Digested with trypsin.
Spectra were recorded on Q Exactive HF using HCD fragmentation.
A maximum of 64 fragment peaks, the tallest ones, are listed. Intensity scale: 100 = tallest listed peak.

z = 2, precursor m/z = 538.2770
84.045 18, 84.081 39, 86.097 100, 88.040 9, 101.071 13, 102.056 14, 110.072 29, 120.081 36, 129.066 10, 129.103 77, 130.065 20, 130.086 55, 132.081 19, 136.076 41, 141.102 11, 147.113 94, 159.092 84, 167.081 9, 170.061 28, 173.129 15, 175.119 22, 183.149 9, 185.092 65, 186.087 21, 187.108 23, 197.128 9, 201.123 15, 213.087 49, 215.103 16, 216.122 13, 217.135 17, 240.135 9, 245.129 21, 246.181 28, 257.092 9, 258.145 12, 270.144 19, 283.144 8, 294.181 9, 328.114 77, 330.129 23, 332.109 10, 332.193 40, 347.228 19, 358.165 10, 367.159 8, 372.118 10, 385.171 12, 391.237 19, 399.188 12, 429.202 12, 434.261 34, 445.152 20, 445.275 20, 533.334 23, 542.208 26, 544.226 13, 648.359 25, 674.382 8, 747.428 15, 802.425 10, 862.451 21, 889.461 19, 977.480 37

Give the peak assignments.
84.05 imm E-H2O, 84.08 imm K-NH3, 86.10 imm L/I, 88.04 imm D, 101.07 imm Q, 102.06 imm E, 129.10 y1-H2O, 130.09 y1-NH3, 147.11 y1, 159.09 imm W, 258.15 y2-NH3, 332.11 int. SDE, 332.19 y3, 445.28 y4, 802.43 y7, 889.46 y8

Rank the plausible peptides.
WSDEIIGQK
Conf.: 99%

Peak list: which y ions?
y1, y3, y4, y7 and y8.

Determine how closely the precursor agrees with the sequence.
Error in ppm: +4.5 (calculated m/z 538.2746).

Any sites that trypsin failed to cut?
Count: 0.